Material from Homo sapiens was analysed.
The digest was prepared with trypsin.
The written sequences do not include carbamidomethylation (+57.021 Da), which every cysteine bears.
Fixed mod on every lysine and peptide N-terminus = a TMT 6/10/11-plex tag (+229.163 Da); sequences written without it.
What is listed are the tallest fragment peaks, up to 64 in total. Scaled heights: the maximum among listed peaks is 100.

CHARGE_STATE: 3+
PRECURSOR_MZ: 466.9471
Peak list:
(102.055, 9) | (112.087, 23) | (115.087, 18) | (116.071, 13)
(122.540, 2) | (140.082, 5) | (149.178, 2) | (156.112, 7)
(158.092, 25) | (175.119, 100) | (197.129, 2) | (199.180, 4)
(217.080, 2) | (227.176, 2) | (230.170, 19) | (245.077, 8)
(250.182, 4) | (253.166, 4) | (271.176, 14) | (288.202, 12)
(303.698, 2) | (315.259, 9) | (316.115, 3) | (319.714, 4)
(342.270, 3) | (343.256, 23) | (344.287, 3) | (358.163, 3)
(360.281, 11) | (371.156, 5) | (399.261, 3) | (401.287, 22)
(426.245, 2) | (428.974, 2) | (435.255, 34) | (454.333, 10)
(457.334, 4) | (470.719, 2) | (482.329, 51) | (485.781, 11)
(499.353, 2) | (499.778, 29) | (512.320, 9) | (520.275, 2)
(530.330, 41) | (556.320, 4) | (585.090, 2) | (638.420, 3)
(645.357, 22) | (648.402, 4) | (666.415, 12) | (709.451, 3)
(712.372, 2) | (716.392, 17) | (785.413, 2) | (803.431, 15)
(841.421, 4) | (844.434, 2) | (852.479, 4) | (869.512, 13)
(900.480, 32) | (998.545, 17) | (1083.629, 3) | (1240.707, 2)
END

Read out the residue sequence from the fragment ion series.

Precursor (3+) at m/z 466.9471: neutral mass 1397.819 Da.

y series, C-terminal residue first, counted from water plus a proton (19.018):
y1 175.119: +156.101 = R
y2 288.202: +113.083 = L/I
y3 401.287: +113.085 = L/I
y4 530.330: +129.043 = E
y5 645.357: +115.027 = D
y6 716.392: +71.035 = A
y7 803.431: +87.039 = S
y8 900.480: +97.049 = P
Difference between MH+ and the last y ion: 498.35 = a mass that would fit L/I + R, after taking off the terminal +229.16

The b series goes from the N-terminus, and its starting value is a proton (1.007):
b1 343.256: +342.249 = L/I with the terminal +229.16
b2 499.353: +156.097 = R
b? 869.512: +370.159 = a stretch that the mass alone does not identify
b? 998.545: +129.033 = E
Last b ion to whole peptide (MH+, less water): 382.27 = a stretch that the mass alone does not identify

LRPSADELLR is the matched peptide, and its calculated mass is 1397.819 Da. Note that the steps do not separate L from I.

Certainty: 99%
Peak identities: 102.06 = imm E, 112.09 = imm R-NH3, 158.09 = y1-NH3, 175.12 = y1, 199.18 = internal-LL-CO, 217.08 = internal-DE-CO, 227.18 = internal-LL, 230.17 = tag ion, 245.08 = internal-DE, 250.18 = b2++, 271.18 = y2-NH3, 288.20 = y2, 315.26 = a1, 316.12 = internal-ADE, 343.26 = b1, 358.16 = internal-DEL, 371.16 = internal-PSAD, 401.29 = y3, 426.25 = b6-H2O++, 435.26 = b6++, 482.33 = b2-NH3, 499.35 = b2, 499.78 = b7++, 512.32 = y4-H2O, 520.28 = y9-NH3++, 530.33 = y4, 556.32 = b8++, 645.36 = y5, 666.42 = b4-NH3, 716.39 = y6, 785.41 = y7-H2O, 803.43 = y7, 852.48 = b6-NH3, 869.51 = b6, 900.48 = y8, 998.55 = b7